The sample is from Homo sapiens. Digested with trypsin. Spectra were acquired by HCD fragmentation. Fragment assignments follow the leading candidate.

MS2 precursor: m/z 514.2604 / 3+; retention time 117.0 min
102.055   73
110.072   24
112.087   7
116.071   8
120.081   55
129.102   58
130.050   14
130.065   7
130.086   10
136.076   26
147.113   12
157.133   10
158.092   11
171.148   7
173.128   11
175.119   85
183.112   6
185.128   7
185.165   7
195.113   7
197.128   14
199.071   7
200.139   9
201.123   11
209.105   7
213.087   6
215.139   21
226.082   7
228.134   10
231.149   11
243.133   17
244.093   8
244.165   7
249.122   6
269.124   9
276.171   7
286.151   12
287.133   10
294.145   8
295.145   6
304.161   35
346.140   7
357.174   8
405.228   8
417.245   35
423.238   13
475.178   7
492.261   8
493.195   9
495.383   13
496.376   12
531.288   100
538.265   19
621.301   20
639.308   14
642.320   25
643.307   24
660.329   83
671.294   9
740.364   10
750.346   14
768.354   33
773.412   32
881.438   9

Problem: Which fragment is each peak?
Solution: y1+ +R = 175.119 | y2+ +E = 304.161 | y3+ +L = 417.245 | y4+ +N = 531.288 | y5+ +E = 660.329 | y6+ +L = 773.412 | b2+ +KF = 276.171 | b3+ +F = 423.238 | b4+ +D = 538.265 | b5+ +T = 639.308 | b6+ +E = 768.354 | b7+ +L = 881.438 | y1-NH3+ = 158.092 | y2-H2O+ = 286.151 | y2-NH3+ = 287.133 | y5-H2O+ = 642.320 | y5-NH3+ = 643.307 | b3-H2O+ = 405.228 | b5-H2O+ = 621.301 | b6-H2O+ = 750.346 | a6+ = 740.364 | int NL-CO = 200.139 | int EL-CO = 215.139 | int EN-H2O = 226.082 | int NL = 228.134 | int EL = 243.133 | int EN = 244.093 | int FF = 295.145 | int LEN = 357.174 | int FDTE = 493.195 | imm E = 102.055 | imm R-NH3 = 112.087 | imm F = 120.081

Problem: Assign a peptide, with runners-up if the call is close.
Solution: {"KFFDTELENLER": "99%"}

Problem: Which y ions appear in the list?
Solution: y1, y2, y3, y4, y5 and y6.